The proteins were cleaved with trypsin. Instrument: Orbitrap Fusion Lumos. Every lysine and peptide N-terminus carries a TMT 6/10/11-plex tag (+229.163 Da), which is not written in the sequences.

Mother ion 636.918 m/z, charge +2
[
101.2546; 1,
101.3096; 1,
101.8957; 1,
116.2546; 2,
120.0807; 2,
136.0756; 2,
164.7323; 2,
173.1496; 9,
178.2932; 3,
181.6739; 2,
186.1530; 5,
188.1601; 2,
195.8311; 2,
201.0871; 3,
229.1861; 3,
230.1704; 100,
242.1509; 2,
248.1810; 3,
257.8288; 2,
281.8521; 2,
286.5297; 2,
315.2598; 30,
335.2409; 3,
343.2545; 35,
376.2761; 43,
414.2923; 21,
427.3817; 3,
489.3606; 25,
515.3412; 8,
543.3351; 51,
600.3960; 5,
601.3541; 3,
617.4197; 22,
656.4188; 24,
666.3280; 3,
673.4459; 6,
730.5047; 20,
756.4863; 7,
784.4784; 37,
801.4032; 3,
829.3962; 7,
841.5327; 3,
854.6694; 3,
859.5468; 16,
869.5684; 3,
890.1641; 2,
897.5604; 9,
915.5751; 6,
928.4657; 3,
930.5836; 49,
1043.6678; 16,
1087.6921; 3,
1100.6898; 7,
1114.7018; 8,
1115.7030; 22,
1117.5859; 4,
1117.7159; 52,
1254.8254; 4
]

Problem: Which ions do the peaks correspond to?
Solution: 376.2761 (y1 +K) | 489.3606 (y2 +L) | 617.4197 (y3 +Q) | 730.5047 (y4 +L) | 859.5468 (y5 +E) | 930.5836 (y6 +A) | 343.2545 (b1 +I) | 414.2923 (b2 +A) | 543.3351 (b3 +E) | 656.4188 (b4 +L) | 784.4784 (b5 +Q) | 897.5604 (b6 +L) | 600.3960 (y3-NH3) | 841.5327 (y5-H2O) | 315.2598 (a1) | 515.3412 (a3) | 756.4863 (a5) | 869.5684 (a6) | 201.0871 (int(AE)) | 242.1509 (int(LQ)) | 230.1704 (intact tag)

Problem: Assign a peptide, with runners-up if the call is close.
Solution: IAELQLK
Assignment confidence: 0.90
Next best: LAELQLK (confidence 0.10)
The sequence fits with Ile and with Leu.